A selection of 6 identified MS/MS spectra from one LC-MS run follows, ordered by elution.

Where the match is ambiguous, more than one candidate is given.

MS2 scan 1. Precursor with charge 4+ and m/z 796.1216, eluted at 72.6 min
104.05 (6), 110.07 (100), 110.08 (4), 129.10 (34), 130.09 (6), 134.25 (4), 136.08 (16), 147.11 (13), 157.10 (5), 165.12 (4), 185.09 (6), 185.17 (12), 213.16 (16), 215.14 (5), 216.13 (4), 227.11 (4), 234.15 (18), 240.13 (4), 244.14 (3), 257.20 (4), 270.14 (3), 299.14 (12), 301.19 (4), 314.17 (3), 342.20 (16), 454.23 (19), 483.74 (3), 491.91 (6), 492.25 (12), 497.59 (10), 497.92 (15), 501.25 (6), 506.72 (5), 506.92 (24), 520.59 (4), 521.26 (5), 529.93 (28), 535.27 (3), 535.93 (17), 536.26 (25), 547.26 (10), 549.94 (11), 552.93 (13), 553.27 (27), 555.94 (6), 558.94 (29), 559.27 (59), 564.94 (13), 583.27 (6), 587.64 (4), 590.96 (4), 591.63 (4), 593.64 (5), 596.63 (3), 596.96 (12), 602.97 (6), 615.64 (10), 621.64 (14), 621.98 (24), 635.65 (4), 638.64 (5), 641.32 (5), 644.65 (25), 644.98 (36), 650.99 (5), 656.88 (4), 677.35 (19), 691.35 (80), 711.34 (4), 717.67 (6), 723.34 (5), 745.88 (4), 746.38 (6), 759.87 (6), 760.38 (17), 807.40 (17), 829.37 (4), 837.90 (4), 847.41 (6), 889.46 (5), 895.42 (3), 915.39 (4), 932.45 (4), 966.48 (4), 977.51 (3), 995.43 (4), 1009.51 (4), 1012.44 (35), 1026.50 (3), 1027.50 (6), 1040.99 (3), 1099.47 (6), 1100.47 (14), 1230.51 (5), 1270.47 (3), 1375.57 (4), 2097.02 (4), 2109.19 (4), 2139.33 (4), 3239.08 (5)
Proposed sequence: SRTSTARSYIGSNHSSLGSMSPSNMEGYSK with an M+2 precursor 0.90
Assignments: 147.11 y1 | 234.15 y2 | 454.23 y4 | 583.27 y5 | 915.39 y8 | 1012.44 y9 | 506.72 y9++ | 1099.47 y10 | 1230.51 y11 | 244.14 b2 | 691.35 b13++ | 759.87 b14++ | 506.92 b14+++ | 535.93 b15+++ | 564.94 b16+++ | 621.64 b18+++ | 1040.99 b20++ | 723.34 b21+++ | 129.10 y1-H2O | 130.09 y1-NH3 | 216.13 y2-H2O | 227.11 b2-NH3 | 837.90 b16-H2O++ | 966.48 b19-H2O++ | 299.14 int. PSN | 104.05 immonium M | 110.07 immonium H | 136.08 immonium Y | 536.26 b15+++ 13C | 621.98 b18+++ 13C | 760.38 b14++ 13C | 1100.47 y10 13C

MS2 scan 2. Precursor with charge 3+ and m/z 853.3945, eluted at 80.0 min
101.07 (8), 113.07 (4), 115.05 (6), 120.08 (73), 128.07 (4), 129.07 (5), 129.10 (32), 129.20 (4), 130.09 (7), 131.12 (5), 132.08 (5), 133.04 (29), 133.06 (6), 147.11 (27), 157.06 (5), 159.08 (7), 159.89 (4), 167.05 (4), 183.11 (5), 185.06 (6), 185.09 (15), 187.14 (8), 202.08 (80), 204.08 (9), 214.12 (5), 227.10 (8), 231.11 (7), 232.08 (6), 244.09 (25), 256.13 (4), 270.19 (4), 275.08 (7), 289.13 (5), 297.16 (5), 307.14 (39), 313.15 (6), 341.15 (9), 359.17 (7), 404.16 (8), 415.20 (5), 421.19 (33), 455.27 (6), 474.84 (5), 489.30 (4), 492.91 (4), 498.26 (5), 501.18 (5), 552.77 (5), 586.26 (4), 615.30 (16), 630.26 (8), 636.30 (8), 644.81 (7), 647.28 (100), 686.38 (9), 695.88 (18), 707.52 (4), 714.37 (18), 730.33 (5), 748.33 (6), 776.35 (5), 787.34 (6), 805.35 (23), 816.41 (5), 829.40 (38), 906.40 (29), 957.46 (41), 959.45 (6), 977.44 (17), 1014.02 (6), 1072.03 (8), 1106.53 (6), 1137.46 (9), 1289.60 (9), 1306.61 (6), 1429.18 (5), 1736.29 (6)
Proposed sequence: IRNAC[Carbamidomethyl]VDQFTTLC[Carbamidomethyl]ATGTPENC[Carbamidomethyl]K with an M+2 precursor 0.99
Assignments: 147.11 y1 | 307.14 y2 | 421.19 y3 | 647.28 y5 | 748.33 y6 | 805.35 y7 | 906.40 y8 | 977.44 y9 | 1137.46 y10 | 270.19 b2 | 455.27 b4 | 615.30 b5 | 714.37 b6 | 829.40 b7 | 415.20 b7++ | 957.46 b8 | 552.77 b9++ | 1306.61 b11 | 129.10 y1-H2O | 130.09 y1-NH3 | 289.13 y2-H2O | 404.16 y3-NH3 | 630.26 y5-NH3 | 730.33 y6-H2O | 787.34 y7-H2O | 1289.60 b11-NH3 | 644.81 b11-H2O++ | 686.38 a6 | 159.08 int. TG | 204.08 int. AC[Carbamidomethyl]-CO | 227.10 int. PE | 232.08 int. AC[Carbamidomethyl] | 244.09 int. DQ | 256.13 int. GTP | 275.08 int. NC[Carbamidomethyl] | 341.15 int. PEN | 501.18 int. PENC[Carbamidomethyl] | 101.07 immonium Q | 120.08 immonium F | 133.04 immonium C(cam)

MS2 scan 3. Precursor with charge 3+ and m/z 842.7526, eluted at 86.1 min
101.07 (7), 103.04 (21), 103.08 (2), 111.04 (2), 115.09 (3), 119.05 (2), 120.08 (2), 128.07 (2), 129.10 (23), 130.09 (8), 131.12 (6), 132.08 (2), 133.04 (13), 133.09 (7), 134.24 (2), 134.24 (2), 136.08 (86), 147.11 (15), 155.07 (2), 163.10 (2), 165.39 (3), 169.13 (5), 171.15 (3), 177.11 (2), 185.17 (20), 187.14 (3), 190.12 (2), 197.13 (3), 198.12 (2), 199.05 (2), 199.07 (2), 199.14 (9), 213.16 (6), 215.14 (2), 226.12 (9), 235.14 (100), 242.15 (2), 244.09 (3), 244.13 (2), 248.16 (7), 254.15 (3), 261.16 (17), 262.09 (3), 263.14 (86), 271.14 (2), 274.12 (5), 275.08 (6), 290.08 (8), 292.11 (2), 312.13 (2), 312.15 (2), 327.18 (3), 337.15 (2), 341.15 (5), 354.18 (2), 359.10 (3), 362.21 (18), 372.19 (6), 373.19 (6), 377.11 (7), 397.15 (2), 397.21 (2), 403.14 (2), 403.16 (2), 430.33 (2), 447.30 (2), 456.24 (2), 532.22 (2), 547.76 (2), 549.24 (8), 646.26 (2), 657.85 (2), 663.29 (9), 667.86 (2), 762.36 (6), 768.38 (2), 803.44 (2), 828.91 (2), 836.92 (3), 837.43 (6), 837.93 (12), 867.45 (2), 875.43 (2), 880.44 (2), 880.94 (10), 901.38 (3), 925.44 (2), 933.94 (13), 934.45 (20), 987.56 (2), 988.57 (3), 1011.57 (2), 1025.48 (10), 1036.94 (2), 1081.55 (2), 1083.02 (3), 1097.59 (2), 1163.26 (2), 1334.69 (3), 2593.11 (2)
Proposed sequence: YVVLC[Carbamidomethyl]ESPQDSRTLLVNC[Carbamidomethyl]QNK with an M+3 precursor 0.98
Assignments: 147.11 y1 | 261.16 y2 | 549.24 y4 | 663.29 y5 | 762.36 y6 | 875.43 y7 | 836.92 y14++ | 880.44 y15++ | 263.14 b2 | 362.21 b3 | 129.10 y1-H2O | 130.09 y1-NH3 | 244.13 y2-NH3 | 372.19 y3-NH3 | 532.22 y4-NH3 | 646.26 y5-NH3 | 657.85 y11-H2O++ | 235.14 a2 | 171.15 int. VV-CO | 185.17 int. VL-CO | 187.14 int. TL-CO | 197.13 int. TL-H2O | 198.12 int. PQ-CO | 199.14 int. VV | 213.16 int. VL | 215.14 int. TL | 226.12 int. PQ | 244.09 int. QD | 262.09 int. C[Carbamidomethyl]E-CO | 274.12 int. LC[Carbamidomethyl] | 275.08 int. NC[Carbamidomethyl] | 290.08 int. C[Carbamidomethyl]E | 341.15 int. PQD | 359.10 int. C[Carbamidomethyl]ES-H2O | 373.19 int. VLC[Carbamidomethyl] | 377.11 int. C[Carbamidomethyl]ES | 403.14 int. NC[Carbamidomethyl]Q | 403.16 int. LC[Carbamidomethyl]E | 101.07 immonium Q | 133.04 immonium C(cam) | 136.08 immonium Y | 837.43 y14++ 13C | 837.93 y14++ 13C2 | 880.94 y15++ 13C

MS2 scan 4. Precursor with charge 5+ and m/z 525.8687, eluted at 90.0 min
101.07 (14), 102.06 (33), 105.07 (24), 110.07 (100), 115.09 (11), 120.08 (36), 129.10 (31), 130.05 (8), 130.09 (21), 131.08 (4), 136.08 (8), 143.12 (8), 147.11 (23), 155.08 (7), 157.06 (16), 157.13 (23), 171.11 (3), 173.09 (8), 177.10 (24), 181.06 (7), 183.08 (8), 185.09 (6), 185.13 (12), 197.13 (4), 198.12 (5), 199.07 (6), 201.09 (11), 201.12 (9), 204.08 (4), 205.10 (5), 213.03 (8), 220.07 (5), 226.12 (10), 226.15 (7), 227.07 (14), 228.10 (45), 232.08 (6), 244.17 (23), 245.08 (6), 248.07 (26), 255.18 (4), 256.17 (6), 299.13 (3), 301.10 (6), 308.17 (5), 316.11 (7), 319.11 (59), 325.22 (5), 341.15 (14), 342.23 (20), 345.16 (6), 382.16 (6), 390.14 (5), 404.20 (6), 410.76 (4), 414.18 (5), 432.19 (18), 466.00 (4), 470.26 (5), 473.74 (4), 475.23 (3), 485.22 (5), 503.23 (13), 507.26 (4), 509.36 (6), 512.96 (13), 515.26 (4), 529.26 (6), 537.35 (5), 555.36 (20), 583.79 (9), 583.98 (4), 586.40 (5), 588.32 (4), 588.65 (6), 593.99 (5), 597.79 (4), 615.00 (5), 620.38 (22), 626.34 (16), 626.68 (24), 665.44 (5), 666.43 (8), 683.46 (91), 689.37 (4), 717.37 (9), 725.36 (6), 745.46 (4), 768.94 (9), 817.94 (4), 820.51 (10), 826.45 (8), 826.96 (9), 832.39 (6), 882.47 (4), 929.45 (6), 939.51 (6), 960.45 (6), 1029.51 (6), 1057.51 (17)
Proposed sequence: SC[Carbamidomethyl]ALAEDPQDLRDGFQHPARLVK with an M+2 precursor 0.98
Assignments: 147.11 y1 | 586.40 y5 | 683.46 y6 | 342.23 y6++ | 820.51 y7 | 410.76 y7++ | 768.94 y13++ | 512.96 y13+++ | 826.45 y14++ | 593.99 y15+++ | 626.34 y16+++ | 248.07 b2 | 319.11 b3 | 432.19 b4 | 503.23 b5 | 129.10 y1-H2O | 130.09 y1-NH3 | 666.43 y6-NH3 | 817.94 y14-NH3++ | 301.10 b3-H2O | 414.18 b4-H2O | 485.22 b5-H2O | 220.07 a2 | 404.20 a4 | 475.23 a5 | 157.13 int. AL-CO | 173.09 int. AE-CO | 177.10 int. GF-CO | 183.08 int. AE-H2O | 185.13 int. AL | 198.12 int. PQ-CO | 201.09 int. AE | 204.08 int. C[Carbamidomethyl]A-CO | 205.10 int. GF | 226.12 int. PQ | 227.07 int. ED-H2O | 232.08 int. C[Carbamidomethyl]A | 245.08 int. ED | 256.17 int. ALA | 316.11 int. AED | 341.15 int. DPQ | 345.16 int. C[Carbamidomethyl]AL | 537.35 int. PARLV | 725.36 int. PQDLRD | 101.07 immonium Q | 102.06 immonium E | 110.07 immonium H | 120.08 immonium F | 626.68 y16+++ 13C | 826.96 y14++ 13C

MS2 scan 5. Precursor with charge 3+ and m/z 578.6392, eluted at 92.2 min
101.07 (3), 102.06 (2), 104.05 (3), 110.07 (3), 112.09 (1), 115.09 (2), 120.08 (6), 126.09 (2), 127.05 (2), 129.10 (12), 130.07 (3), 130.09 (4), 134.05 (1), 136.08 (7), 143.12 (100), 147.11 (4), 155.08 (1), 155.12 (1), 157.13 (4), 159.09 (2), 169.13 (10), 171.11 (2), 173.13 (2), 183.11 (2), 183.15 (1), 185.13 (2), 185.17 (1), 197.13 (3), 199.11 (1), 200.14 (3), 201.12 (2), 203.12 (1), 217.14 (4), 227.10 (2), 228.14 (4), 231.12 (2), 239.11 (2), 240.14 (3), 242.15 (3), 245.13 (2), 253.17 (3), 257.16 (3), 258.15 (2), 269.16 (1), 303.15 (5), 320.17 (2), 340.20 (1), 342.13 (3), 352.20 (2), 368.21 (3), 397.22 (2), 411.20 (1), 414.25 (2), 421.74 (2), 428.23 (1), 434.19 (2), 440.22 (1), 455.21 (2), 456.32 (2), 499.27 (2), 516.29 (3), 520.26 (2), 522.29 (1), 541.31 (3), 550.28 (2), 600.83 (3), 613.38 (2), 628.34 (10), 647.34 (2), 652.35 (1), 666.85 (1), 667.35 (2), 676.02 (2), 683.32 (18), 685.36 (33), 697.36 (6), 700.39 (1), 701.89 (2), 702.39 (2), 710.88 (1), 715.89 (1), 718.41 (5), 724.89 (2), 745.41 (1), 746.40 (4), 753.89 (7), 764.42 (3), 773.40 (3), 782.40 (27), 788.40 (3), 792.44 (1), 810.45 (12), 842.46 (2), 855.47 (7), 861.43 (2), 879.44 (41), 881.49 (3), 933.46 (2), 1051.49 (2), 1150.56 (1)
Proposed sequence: [Carbamidomethyl]-LGSLRVGDPVYRMVD 0.90
Assignments: 134.05 y1 | 520.26 y4 | 683.32 y5 | 879.44 y7 | 440.22 y7++ | 1051.49 y9 | 1150.56 y10 | 753.89 y13++ | 171.11 b1 | 228.14 b2 | 855.47 b8 | 861.43 y7-H2O | 773.40 y14-H2O++ | 143.12 a1 | 200.14 a2 | 169.13 int. PV-CO | 173.13 int. SL-CO | 183.11 int. SL-H2O | 197.13 int. PV | 201.12 int. SL | 203.12 int. MV-CO | 231.12 int. MV | 240.14 int. GSL-H2O | 258.15 int. GSL | 320.17 int. YR | 414.25 int. GSLR | 428.23 int. RVGD | 516.29 int. PVYR | 550.28 int. VYRM | 647.34 int. PVYRM | 746.40 int. PVYRMV | 104.05 immonium M | 112.09 immonium R-NH3 | 136.08 immonium Y

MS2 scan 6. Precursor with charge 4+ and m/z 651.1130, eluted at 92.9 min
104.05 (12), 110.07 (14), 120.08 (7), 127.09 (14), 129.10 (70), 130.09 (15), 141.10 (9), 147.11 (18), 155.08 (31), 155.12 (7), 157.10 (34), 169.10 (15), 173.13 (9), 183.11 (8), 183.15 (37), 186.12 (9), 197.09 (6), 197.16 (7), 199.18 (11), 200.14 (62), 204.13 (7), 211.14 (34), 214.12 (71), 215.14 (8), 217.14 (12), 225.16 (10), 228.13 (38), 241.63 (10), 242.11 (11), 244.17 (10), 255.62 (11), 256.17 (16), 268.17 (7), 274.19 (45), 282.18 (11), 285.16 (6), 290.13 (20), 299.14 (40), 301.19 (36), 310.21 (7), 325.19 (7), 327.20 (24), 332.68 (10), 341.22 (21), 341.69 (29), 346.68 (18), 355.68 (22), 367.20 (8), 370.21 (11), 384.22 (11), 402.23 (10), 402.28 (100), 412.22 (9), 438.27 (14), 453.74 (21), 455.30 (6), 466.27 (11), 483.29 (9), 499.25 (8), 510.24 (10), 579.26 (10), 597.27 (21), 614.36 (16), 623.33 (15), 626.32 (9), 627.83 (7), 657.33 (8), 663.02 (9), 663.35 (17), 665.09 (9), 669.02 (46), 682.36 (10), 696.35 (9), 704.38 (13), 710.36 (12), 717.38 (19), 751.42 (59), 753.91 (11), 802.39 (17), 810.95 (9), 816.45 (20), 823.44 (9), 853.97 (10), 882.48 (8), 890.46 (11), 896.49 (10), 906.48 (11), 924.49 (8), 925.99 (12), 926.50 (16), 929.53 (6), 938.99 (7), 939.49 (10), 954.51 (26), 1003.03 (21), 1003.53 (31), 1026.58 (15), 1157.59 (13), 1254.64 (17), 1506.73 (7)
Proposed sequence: GVVNILPGSGSLVGQRLSDHPDVRK with an M+1 precursor 0.99
Assignments: 147.11 y1 | 402.28 y3 | 614.36 y5 | 751.42 y6 | 704.38 y12++ | 753.91 y13++ | 853.97 y15++ | 882.48 y16++ | 925.99 y17++ | 954.51 y18++ | 1003.03 y19++ | 669.02 y19+++ | 157.10 b2 | 256.17 b3 | 370.21 b4 | 483.29 b5 | 130.09 y1-NH3 | 466.27 b5-NH3 | 129.10 a2 | 455.30 a5 | 242.11 int. PGS | 268.17 int. LPG | 285.16 int. VGQ | 327.20 int. VNI | 341.22 int. NIL | 438.27 int. NILP | 499.25 int. PGSGSL | 110.07 immonium H | 926.50 y17++ 13C | 1003.53 y19++ 13C

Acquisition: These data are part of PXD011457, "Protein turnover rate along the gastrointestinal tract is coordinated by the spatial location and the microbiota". Organism(s): Mus musculus. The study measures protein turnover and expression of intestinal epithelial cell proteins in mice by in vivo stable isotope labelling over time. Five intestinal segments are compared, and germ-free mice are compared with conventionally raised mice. Sample details: fraction: SAX fraction pH 11. Enzyme: trypsin. Fragmentation used: HCD.